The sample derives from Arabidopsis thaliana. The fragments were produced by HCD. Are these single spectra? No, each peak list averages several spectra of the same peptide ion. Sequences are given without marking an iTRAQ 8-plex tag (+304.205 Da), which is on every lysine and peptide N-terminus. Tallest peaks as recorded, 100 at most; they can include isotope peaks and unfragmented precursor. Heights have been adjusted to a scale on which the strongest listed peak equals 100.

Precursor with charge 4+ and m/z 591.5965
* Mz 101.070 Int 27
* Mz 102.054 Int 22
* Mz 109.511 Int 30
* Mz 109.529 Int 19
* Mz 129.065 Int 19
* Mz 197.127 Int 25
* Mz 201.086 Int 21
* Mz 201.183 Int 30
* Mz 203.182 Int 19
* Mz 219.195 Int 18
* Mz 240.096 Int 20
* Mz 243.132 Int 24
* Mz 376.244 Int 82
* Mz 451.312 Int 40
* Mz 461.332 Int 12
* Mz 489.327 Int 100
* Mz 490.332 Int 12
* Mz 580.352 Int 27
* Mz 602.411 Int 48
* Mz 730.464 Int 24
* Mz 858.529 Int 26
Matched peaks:
489.33: b2
376.24: b1
602.41: b3
451.31: y1
101.07: immonium Q
580.35: y2
858.53: b5
730.46: b4
243.13: LE internal
102.05: immonium E
201.09: EA internal
490.33: b2 13C
461.33: a2
Sequence: ALLQQLEAELEQLEK
Confidence: 0.99
Other contenders: n/a
Mods: only the fixed ones | Matched intensity: 72% | Protein's organism: Arabidopsis thaliana | Residues whose order the peaks leave open: L6-L13